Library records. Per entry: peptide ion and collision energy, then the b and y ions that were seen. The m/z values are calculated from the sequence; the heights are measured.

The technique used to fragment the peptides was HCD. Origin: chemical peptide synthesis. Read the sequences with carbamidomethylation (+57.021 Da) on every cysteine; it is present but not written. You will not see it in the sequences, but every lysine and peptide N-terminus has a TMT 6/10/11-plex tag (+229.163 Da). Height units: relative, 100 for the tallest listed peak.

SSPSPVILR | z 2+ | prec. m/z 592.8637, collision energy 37
175.119  100% "y1"
288.203  10% "y2"
317.202  34% "b1"
401.287  5% "y3"
404.234  35% "b2"
500.355  1% "y4"
501.287  1% "b3"
588.319  53% "b4"
597.408  11% "y5"
684.440  4% "y6"
781.493  38% "y7"
784.440  75% "b6"
868.525  24% "y8"
897.524  34% "b7"
1010.608  16% "b8"

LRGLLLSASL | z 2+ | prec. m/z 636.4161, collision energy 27
132.102  6% "y1"
219.134  36% "y2"
290.171  5% "y3"
343.254  3% "b1"
377.203  4% "y4"
391.776  4% "b5^2+"
448.318  13% "b6^2+"
490.287  3% "y5"
491.834  21% "b7^2+"
499.355  1% "b2"
527.353  62% "b8^2+"
556.377  2% "b3"
570.869  100% "b9^2+"
669.461  3% "b4"
782.545  4% "b5"
895.629  9% "b6"
929.578  2% "y9"
982.661  5% "b7"
1053.698  13% "b8"
1140.730  2% "b9"

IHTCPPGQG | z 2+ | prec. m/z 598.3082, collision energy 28
204.098  4% "y2"
343.254  3% "b1"
358.172  14% "y4"
371.199  15% "b4^2+"
419.726  14% "b5^2+"
455.225  100% "y5"
468.252  2% "b6^2+"
480.313  8% "b2"
496.763  16% "b7^2+"
560.792  32% "b8^2+"
581.361  10% "b3"
615.255  4% "y6"
741.392  73% "b4"
838.444  5% "b5"
992.518  5% "b7"

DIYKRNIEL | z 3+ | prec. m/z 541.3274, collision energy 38
132.102  25% "y1"
261.145  5% "y2"
345.197  62% "b1"
458.281  40% "b2"
489.805  58% "b4^2+"
501.319  3% "y6^2+"
567.855  10% "b5^2+"
582.851  42% "y7^2+"
621.345  5% "b3"
639.393  100% "y8^2+"
644.373  8% "y5"

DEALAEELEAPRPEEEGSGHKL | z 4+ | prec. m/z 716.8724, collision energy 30
313.713  73% "y3^2+"
342.224  36% "y4^2+"
345.197  18% "b1"
385.740  18% "y5^2+"
414.250  45% "y6^2+"
474.240  18% "b2"
478.772  18% "y7^2+"
489.360  100% "y2"
545.277  55% "b3"
545.960  45% "y13^3+"
626.419  18% "y3"
626.669  27% "y15^3+"
656.341  9% "y10^2+"
658.361  82% "b4"
669.683  18% "y16^3+"
683.440  18% "y4"
729.398  64% "b5"
782.918  45% "y12^2+"
792.710  18% "b20^3+"
818.436  45% "y13^2+"
858.441  36% "b6"
882.958  55% "y14^2+"
939.500  27% "y15^2+"
954.973  9% "b15^2+"
987.483  45% "b7"
1004.021  18% "y16^2+"
1019.494  18% "b16^2+"
1048.005  9% "b17^2+"
1068.542  18% "y17^2+"
1091.521  9% "b18^2+"
1120.032  45% "b19^2+"

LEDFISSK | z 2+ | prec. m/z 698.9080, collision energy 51
343.254  27% "b1"
376.276  12% "y1"
463.308  9% "y2"
472.297  24% "b2"
550.340  12% "y3"
587.324  100% "b3"
663.424  3% "y4"
734.392  10% "b4"
810.492  1% "y5"

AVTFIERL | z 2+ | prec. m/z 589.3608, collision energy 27
132.102  6% "y1"
288.203  63% "y2"
301.207  43% "b1"
400.276  35% "b2"
501.323  14% "b3"
523.813  100% "b7^2+"
648.392  43% "b4"
677.398  8% "y5"
761.476  42% "b5"
778.446  22% "y6"
877.514  22% "y7"
890.518  45% "b6"

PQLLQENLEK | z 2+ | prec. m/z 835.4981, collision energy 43
376.276  59% "y1"
455.282  100% "b2"
505.318  24% "y2"
568.366  65% "b3"
618.402  13% "y3"
681.450  36% "b4"
732.445  12% "y4"
809.508  25% "b5"
861.488  10% "y5"
938.551  12% "b6"
989.547  7% "y6"
1052.594  11% "b7"
1102.631  7% "y7"
1294.720  3% "b9"

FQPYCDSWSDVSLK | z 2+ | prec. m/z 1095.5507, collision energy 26
376.276  32% "y1"
377.239  29% "b1"
489.360  14% "y2"
505.297  100% "b2"
576.392  39% "y3"
675.460  71% "y4"
790.487  7% "y5"
843.406  10% "y12^2+"
877.519  19% "y6"
907.435  13% "y13^2+"
925.444  10% "b5"
1040.471  91% "b6"
1063.599  13% "y7"
1127.503  11% "b7"
1150.631  84% "y8"
1265.657  11% "y9"
1313.582  12% "b8"
1400.614  7% "b9"
1425.688  13% "y10"
1515.641  55% "b10"
1685.804  77% "y12"
1701.742  12% "b12"
1813.863  8% "y13"
1814.826  16% "b13"